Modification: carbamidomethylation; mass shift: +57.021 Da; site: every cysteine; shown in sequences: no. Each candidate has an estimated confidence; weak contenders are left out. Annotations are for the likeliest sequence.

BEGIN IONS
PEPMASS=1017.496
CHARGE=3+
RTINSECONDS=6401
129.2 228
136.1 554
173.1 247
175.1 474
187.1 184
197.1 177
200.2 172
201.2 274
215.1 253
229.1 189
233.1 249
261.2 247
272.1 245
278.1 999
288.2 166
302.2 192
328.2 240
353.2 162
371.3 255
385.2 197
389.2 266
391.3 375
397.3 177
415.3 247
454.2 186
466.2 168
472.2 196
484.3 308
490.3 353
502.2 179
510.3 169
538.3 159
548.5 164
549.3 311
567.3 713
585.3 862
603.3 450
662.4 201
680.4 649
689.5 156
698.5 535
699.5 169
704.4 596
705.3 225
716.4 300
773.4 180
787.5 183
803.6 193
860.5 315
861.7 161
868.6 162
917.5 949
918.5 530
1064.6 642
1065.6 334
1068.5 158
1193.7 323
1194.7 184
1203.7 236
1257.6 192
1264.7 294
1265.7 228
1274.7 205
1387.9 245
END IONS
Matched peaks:
  175.1 y1
  389.2 y3
  490.3 y4
  603.3 y5
  302.2 y5^2+
  704.4 y6
  803.6 y7
  860.5 y8
  917.5 y9
  1064.6 y10
  1193.7 y11
  1264.7 y12
  1068.5 y20^2+
  278.1 b2
  391.3 b3
  538.3 b4
  272.1 y2-H2O
  371.3 y3-H2O
  472.2 y4-H2O
  585.3 y5-H2O
  510.3 a4
  1257.6 y23^2+ or a10
  136.1 immonium Y
  705.3 y6 isotope
  861.7 y8 isotope
  918.5 y9 isotope
  1065.6 y10 isotope
  1194.7 y11 isotope
  1265.7 y12 isotope
Interpretation: YNLFFDDRTLDGDLTAEFGGVTLTVDR
How sure: 99%
Runners-up: none close
Molecular formula: C136H204N34O46; Calculated mass: 3049.4669 Da; Explained intensity: 56%; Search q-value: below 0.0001; Residues the ladder does not order: Y1-N2, F5-D7, R8-T15, V25-D26

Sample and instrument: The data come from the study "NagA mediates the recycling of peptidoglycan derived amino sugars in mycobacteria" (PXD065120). The specimen is from Mycolicibacterium smegmatis. Conditions of this sample: material: whole cells; medium: Middlebrook 7H9; time: mid-exponential phase (OD600 0.8); genotype: wild type. The protease used was trypsin. Measurements were performed with Orbitrap Fusion as the instrument. The fragment scans are low resolution (about ±0.5 m/z).